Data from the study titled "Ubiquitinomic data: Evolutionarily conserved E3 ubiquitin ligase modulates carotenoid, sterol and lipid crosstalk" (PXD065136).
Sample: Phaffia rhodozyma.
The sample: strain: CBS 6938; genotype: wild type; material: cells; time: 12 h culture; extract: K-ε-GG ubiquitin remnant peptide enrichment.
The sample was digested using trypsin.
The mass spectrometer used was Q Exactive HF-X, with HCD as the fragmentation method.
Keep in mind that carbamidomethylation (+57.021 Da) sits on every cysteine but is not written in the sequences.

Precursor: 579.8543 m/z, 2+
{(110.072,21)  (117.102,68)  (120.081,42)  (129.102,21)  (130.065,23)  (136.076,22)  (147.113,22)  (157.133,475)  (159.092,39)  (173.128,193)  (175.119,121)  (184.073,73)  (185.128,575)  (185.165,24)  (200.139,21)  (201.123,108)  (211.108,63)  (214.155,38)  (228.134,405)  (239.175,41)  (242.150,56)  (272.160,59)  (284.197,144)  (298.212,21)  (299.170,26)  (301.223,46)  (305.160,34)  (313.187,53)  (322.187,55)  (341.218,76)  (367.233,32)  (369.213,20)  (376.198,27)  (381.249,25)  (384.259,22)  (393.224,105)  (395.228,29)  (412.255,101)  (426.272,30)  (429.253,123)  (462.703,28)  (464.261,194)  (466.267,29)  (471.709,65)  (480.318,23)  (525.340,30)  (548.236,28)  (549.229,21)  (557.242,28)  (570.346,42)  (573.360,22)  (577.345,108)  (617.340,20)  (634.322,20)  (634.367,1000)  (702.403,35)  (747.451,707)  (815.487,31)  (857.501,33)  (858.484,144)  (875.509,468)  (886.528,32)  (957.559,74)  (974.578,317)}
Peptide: AIVQLGLAAFR
Chance of being right: 0.99
Mods: none
Elemental formula: C54H91N15O13
Monoisotopic mass: 1157.6921 Da
Precursor error: +1.7 ppm
Matched intensity: 78%
Backbone bonds with an ion: 9 of 10
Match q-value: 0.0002
Protein match: Eukaryotic translation initiation factor 3 subunit C (NIP1, A0A0F7SM04)
Taxon: Phaffia rhodozyma
Order not fixed by the main ion series: A1-I2
Fragment matches: 634.367 = y6 | 747.451 = y7 | 185.128 = b2 | 157.133 = a2 | 875.509 = y8 | 228.134 = internal VQ | 974.578 = y9 | 464.261 = y4 | 284.197 = b3 | 858.484 = y8-NH3 | 175.119 = y1 | 577.345 = y5 | 393.224 = y3 | 412.255 = b4 | 341.218 = internal IVQ | 957.559 = y9-NH3 | 242.150 = internal QL | 322.187 = y2 | 313.187 = internal GLAA | 120.081 = immonium F | 214.155 = internal QL-CO | 305.160 = y2-NH3 | 525.340 = b5 | 395.228 = b4-NH3 | 376.198 = y3-NH3 | 299.170 = internal QLG | 384.259 = a4 | 200.139 = internal VQ-CO | 617.340 = y6-NH3